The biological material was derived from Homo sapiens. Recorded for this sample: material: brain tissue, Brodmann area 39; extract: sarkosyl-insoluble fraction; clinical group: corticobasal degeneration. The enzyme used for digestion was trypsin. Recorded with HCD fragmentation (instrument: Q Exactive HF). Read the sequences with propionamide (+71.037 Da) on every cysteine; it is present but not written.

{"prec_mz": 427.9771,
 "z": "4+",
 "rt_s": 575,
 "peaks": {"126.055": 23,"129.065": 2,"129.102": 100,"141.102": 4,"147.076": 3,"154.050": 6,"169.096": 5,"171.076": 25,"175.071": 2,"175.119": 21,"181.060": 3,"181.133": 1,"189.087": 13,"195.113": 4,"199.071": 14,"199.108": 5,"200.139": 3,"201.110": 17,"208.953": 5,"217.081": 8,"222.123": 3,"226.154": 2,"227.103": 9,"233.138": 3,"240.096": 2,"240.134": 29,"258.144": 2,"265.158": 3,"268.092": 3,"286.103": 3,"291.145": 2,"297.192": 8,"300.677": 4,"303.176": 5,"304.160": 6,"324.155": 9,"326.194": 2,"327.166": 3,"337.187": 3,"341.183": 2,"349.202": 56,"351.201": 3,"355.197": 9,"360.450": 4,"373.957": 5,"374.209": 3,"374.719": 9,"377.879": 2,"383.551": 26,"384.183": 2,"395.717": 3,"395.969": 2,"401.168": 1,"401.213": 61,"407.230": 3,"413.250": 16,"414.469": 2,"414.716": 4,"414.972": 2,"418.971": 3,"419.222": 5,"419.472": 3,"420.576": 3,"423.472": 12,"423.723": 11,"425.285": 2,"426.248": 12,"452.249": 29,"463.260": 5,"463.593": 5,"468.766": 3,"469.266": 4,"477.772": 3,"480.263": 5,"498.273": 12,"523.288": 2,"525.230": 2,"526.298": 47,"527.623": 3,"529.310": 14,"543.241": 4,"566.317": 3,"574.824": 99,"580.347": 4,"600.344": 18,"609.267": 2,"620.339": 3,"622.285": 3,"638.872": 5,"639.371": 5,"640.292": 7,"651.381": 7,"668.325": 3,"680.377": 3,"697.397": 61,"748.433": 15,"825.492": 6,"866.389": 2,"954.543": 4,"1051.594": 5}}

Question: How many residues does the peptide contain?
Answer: The peptide is 15 residues long.

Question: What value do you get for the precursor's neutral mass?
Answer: Result 1707.879 Da; calc: (m/z − 1.00728) × 4.

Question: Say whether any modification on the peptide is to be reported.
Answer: None.

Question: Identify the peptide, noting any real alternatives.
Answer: ESSEKPPEKPAKPER
Match confidence: very high, 99%

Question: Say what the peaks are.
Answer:
PA-CO internal: 141.102
SS-CO internal: 147.076
PA internal: 169.096
SS internal: 175.071
y1: 175.119
a2: 189.087
PP internal: 195.113
b2-H2O: 199.071
PE-CO internal: 199.108
AK internal: 200.139
y3++: 201.110
b2: 217.081
KP internal: 226.154
PE internal: 227.103
y6+++: 233.138
EK-H2O internal: 240.134
EK internal: 258.144
y4++: 265.158
b3-H2O: 286.103
KPA internal: 297.192
y5++: 300.677
y2: 304.160
PPE internal: 324.155
EKP-H2O internal: 337.187
y6++: 349.202
y9+++: 351.201
EKP internal: 355.197
y13++++: 373.957
y13++++ isotope: 374.209
y10+++: 383.551
y3-NH3: 384.183
y14++++: 395.717
y14++++ isotope: 395.969
y3: 401.213
y7++: 413.250
prec-H2O++++: 423.472
prec-NH3++++: 423.723
KPAK internal: 425.285
y11+++: 426.248
EKPP internal: 452.249
y8-H2O++: 468.766
y12+++: 469.266
y8++: 477.772
y13+++: 498.273
PEKPA internal: 523.288
y9++: 526.298
y4: 529.310
b5-H2O: 543.241
y10++: 574.824
y5: 600.344
PPEKPA internal: 620.339
y11++: 638.872
y11++ isotope: 639.371
b6-H2O: 640.292
PEKPAK internal: 651.381
y6-NH3: 680.377
y6: 697.397
y7: 825.492
b8-H2O: 866.389
y8: 954.543
y9: 1051.594